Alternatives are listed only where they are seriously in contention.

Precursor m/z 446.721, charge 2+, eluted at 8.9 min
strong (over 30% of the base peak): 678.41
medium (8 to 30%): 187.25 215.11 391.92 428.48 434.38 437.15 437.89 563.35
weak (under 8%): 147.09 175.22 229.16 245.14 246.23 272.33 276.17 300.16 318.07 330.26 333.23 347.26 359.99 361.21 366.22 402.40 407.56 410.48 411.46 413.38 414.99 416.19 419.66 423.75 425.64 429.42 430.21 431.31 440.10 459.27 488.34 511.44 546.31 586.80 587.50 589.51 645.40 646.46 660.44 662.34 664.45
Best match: TLDESATR
Conf.: very high
Chemical formula: C35H61N11O16 | Intensity explained: 58% | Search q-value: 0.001 | Neutral mass: 891.427 Da | Stretches of unproven order: T1-L2, A6-T7
Fragment matches:
175.22,y1
347.26,y3
434.38,y4
563.35,y5
678.41,y6
215.11,b2
187.25,a2
437.89,prec-H2O++

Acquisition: Sampled organism(s): Magallana gigas. Proteolysis: trypsin. Fragmentation was done with CID. MS2 resolution: low (0.5 m/z tolerance).